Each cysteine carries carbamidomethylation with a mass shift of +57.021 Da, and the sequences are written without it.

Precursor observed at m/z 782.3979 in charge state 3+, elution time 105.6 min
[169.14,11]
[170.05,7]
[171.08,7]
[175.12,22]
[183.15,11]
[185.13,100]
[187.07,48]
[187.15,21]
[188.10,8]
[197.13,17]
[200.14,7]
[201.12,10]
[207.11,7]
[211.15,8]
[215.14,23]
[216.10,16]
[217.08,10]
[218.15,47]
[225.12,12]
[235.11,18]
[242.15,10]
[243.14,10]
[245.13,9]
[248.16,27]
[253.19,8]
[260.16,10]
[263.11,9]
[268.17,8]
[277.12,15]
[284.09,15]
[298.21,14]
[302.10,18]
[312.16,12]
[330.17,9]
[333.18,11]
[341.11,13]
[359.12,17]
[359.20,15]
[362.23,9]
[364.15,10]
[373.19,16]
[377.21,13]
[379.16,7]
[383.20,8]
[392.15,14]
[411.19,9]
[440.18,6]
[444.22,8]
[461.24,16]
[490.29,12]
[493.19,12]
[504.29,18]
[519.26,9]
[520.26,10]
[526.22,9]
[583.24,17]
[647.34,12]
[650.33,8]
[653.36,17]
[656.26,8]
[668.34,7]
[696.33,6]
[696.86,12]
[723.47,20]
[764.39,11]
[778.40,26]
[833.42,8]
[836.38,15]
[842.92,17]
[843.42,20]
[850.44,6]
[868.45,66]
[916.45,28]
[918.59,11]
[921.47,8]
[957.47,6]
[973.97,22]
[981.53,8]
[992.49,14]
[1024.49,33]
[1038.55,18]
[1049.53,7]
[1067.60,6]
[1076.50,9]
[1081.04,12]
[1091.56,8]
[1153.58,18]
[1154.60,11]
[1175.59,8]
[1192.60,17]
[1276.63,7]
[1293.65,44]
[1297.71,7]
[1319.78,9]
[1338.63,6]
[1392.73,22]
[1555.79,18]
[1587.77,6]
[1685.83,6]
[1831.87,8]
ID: LALTDFEYVTTVRPYDQDAK
Match probability: 0.99
Molecular formula: C106H161N25O35; Calculated mass: 2344.1587 Da; Bonds covered: 15 of 19; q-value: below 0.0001; Precursor neutral mass: 2344.172 Da
Peak labels: b2 185.13, y2-H2O 200.14, y2-NH3 201.12, y2 218.15, b3 298.21, int(LTD-H2O) 312.16, int(LTD) 330.17, y3 333.18, int(DQD) 359.12, int(TDF) 364.15, int(DFE) 392.15, y4-NH3 444.22, y4 461.24, int(TDFE) 493.19, y11++ 647.34, y12++ 696.86, y13++ 778.40, y7 836.38, y14++ 842.92, y14++ isotope 843.42, y15++ 916.45, y16++ 973.97, y8 992.49, y17++ 1024.49, y18++ 1081.04, y9 1091.56, b10 1153.58, y10-NH3 1175.59, y10 1192.60, y11-NH3 1276.63, y11 1293.65, y12 1392.73, y13 1555.79

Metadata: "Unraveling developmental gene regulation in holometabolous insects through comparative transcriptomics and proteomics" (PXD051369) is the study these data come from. Biological source: Bombyx mori. Experimental condition: material: whole animal; time: egg, freshly laid (white); stage: egg. Digestion protease: trypsin. MS instrument: Orbitrap Exploris 480 | fragmentation: HCD.